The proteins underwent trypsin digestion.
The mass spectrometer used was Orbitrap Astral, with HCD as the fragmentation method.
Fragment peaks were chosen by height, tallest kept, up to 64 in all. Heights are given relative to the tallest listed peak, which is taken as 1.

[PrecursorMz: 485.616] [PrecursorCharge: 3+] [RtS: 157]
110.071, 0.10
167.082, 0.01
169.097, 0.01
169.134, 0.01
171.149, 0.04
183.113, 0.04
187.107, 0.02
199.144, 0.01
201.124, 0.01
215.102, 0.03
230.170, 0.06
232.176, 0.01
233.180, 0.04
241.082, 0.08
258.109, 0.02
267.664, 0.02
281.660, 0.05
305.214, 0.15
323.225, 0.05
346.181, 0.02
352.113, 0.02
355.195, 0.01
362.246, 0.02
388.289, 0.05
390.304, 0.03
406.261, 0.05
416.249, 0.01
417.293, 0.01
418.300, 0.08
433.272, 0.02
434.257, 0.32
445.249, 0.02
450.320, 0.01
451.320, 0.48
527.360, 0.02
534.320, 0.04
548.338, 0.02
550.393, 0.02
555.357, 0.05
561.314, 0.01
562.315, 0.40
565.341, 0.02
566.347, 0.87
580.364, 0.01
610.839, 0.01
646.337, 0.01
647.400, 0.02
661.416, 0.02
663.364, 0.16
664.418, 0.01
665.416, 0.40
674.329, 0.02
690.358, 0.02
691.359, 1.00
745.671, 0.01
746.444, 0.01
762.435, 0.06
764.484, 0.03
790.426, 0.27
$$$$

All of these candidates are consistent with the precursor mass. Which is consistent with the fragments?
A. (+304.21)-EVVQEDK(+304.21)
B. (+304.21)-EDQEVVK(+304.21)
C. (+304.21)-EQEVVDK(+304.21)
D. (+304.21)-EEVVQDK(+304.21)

C. Ion types: b and y; matched: 3 for A, 3 for B, 8 for C and 3 for D.

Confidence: near certain
Annotation:
171.149,internal VV-CO
187.107,internal VD-CO
199.144,internal VV
215.102,internal VD
258.109,internal QE
305.214,whole tag
406.261,a1
434.257,b1
451.320,y1
534.320,a2
548.338,y2-H2O
562.315,b2
566.347,y2
647.400,y3-H2O
663.364,a3
665.416,y3
674.329,b3-NH3
691.359,b3
762.435,a4
764.484,y4
790.426,b4